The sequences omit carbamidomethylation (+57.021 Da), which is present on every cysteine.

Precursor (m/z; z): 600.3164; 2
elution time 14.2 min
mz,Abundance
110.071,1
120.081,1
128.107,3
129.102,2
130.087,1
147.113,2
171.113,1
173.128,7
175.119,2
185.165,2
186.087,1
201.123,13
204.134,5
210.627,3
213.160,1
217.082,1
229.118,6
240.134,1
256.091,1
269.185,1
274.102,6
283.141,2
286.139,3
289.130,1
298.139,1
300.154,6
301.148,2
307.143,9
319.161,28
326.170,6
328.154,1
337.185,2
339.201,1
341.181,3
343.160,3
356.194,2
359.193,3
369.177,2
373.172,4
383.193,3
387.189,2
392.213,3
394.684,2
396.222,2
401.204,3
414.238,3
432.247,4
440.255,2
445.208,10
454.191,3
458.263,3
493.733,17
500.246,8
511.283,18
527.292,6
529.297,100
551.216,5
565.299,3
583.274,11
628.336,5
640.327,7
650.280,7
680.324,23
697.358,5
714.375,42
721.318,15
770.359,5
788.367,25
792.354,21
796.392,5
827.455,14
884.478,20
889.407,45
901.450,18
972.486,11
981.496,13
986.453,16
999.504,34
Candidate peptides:
#1 VTDGLGQPIDGK - 99%
PTMs: none; Precursor mass error: -0.9 ppm; Matched intensity: 54%; Cleavages seen: 9 of 11; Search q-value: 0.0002; From protein: ATP synthase subunit alpha (PPAR00522_LOCUS16928, A0A7S0V9Y1); Order taken from the database: V1-T2, G6-Q7
What each peak is: 129.102 = y1-18; 130.087 = y1-17; 147.113 = y1; 171.113 = internal GL; 173.128 = a2; 186.087 = internal GQ; 201.123 = b2; 204.134 = y2; 217.082 = internal TD; 229.118 = internal ID; 256.091 = internal TDG-18; 274.102 = internal TDG; 283.141 = internal GQP; 286.139 = internal DGL; 298.139 = b3-18; 301.148 = y3-18; 319.161 = y3; 326.170 = internal PID; 339.201 = internal QPI; 343.160 = internal DGLG; 356.194 = internal GLGQ; 373.172 = b4; 383.193 = internal PIDG; 387.189 = internal TDGL; 396.222 = internal LGQP; 414.238 = y8^2; 432.247 = y4; 511.283 = y5-18; 529.297 = y5; 640.327 = y6-17; 697.358 = y7-17; 714.375 = y7; 827.455 = y8; 884.478 = y9; 981.496 = y10-18; 999.504 = y10

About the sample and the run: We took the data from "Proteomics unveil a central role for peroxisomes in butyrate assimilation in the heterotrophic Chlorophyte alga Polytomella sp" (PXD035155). The specimen is from Polytomella sp. SAG 198.80. Experimental condition: strain: SAG 198.80; material: cells; medium: HBP medium with butyrate (1 gC/L); time: exponential growth phase. Digested with trypsin. Acquisition was done on Q Exactive HF.